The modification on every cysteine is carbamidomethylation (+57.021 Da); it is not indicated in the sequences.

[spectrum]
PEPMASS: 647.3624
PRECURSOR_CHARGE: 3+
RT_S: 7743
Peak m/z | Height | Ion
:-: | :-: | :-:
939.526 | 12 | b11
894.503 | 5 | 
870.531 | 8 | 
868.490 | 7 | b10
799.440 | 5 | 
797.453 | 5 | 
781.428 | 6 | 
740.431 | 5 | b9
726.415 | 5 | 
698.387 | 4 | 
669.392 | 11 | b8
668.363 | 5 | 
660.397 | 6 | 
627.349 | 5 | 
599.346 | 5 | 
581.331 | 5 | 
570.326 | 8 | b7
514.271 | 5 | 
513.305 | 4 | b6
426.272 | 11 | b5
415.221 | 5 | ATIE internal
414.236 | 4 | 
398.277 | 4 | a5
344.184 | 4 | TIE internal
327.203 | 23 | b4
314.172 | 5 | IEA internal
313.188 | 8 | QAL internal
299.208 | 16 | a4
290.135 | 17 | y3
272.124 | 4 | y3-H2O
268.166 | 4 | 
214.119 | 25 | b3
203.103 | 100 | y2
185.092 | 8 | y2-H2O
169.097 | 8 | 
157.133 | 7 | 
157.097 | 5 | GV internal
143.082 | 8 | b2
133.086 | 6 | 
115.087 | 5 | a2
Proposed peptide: AAAIVSGVAQALATIEALSPS
Estimated probability: 99%
Lower-ranked matches: nothing close
PTMs: none
Molecular formula: C85H146N22O29
Calculated monoisotopic mass: 1939.0626 Da
Precursor mass error: +1.4 ppm
Intensity explained: 75%
Protein match: Alkyl hydroperoxide reductase AhpD (ahpD, P9WQB5)
Location: 157-177
Taxon: Mycobacterium tuberculosis

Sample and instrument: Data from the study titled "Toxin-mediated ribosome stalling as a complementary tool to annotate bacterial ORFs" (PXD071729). Source species: Mycobacterium tuberculosis H37Rv. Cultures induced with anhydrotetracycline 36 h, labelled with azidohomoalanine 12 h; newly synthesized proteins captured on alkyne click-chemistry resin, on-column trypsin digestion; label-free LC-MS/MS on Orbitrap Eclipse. Enzymatic digestion was performed using trypsin. Recorded on Orbitrap Eclipse.